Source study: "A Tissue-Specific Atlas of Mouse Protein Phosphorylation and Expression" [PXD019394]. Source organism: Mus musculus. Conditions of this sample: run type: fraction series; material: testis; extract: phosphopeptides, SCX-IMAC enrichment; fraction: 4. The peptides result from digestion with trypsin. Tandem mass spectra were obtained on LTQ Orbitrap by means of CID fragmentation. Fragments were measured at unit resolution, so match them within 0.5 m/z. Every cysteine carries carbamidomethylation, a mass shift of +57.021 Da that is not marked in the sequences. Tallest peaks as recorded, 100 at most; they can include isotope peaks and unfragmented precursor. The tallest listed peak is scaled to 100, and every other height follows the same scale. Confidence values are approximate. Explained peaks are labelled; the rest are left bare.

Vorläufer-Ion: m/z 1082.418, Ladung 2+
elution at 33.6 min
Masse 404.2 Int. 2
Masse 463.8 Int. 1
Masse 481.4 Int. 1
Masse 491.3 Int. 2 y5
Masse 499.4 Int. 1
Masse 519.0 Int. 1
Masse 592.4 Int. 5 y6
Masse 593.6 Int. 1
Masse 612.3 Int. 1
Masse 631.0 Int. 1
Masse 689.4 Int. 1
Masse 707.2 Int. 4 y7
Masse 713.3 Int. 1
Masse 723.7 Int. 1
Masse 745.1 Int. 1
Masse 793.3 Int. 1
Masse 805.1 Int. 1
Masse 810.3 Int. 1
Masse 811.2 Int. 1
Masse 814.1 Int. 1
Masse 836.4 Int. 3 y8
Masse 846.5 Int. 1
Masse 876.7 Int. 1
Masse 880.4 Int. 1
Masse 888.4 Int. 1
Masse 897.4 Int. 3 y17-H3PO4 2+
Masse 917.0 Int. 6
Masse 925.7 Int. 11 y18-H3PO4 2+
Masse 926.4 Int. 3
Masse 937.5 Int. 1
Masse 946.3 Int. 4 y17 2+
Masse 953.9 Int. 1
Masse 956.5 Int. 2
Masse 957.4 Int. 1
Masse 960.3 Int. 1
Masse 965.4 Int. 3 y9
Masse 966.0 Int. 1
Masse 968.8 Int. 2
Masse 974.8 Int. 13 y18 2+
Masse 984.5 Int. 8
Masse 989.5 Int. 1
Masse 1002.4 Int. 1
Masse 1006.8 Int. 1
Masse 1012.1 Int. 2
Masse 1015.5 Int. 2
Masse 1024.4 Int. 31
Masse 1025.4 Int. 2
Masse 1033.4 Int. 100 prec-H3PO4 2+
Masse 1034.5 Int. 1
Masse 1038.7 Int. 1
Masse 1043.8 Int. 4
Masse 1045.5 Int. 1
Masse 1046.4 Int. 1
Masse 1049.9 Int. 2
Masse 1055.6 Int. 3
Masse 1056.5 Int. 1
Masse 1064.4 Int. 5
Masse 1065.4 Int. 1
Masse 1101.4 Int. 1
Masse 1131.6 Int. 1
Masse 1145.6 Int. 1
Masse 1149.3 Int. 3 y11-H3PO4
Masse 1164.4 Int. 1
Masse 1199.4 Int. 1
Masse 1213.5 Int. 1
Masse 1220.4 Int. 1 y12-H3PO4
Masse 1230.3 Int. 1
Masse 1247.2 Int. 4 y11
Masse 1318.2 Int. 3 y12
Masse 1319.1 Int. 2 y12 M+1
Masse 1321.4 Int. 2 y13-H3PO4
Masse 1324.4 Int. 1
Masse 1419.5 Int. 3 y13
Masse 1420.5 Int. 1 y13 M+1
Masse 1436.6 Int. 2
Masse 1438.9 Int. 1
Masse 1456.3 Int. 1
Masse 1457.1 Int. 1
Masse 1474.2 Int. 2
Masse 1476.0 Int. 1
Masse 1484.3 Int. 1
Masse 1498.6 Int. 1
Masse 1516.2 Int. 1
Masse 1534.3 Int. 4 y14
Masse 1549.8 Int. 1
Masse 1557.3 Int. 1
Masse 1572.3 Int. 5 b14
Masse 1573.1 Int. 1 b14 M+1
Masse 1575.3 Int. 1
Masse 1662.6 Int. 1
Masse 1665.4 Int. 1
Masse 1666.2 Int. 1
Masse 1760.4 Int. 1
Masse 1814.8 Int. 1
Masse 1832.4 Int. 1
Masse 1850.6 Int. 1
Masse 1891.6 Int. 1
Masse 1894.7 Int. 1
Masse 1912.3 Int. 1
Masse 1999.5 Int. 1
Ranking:
#1 SQGPEMDTAS[+79.9663]DEEDTSGLSK - very likely
#2 SQGPEMDT[+79.9663]ASDEEDTSGLSK - long shot
Same sequence; the site is what is uncertain.
Formula: C81H131N22O43PS
Explained intensity: 58%
Neutral mass: 2162.821 Da